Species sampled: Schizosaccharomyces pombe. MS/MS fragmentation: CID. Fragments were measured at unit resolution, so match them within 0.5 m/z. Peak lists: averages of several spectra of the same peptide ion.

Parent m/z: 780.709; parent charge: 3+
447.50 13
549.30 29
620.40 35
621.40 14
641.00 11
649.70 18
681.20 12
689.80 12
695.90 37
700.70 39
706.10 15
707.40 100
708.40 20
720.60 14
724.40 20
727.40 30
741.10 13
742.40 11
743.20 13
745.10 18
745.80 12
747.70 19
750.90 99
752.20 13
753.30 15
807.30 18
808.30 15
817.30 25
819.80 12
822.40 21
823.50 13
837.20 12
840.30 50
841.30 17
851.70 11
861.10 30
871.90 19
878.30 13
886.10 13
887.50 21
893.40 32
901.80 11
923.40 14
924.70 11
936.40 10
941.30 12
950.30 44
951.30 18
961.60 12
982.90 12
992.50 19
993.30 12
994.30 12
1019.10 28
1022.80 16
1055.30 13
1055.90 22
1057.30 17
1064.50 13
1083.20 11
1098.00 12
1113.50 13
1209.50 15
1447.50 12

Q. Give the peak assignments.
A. y4 = 549.30, y5 = 620.40, y6 = 707.40, y7 = 893.40, y7^2 = 447.50, y8 = 950.30, y9 = 1113.50, y11^2 = 649.70, y12^2 = 700.70, y13^2 = 750.90, y14^2 = 807.30, y17^2 = 992.50, y19^2 = 1064.50, b7 = 727.40, b8 = 840.30, b13^2 = 695.90, b14^2 = 724.40, b15^2 = 817.30, b16^2 = 861.10, b19^2 = 1019.10, b8-18 = 822.40, b17-18^2 = 887.50, y6 isotope = 708.40, b8-18 isotope = 823.50, b8 isotope = 841.30, y8 isotope = 951.30

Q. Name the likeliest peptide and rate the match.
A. IVGSPC[Carbamidomethyl]LLTTGQYGWSANMER
Match probability: 0.99
Could also be: none in contention

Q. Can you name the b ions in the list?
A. b7, b8, b13, b14, b15, b16 and b19.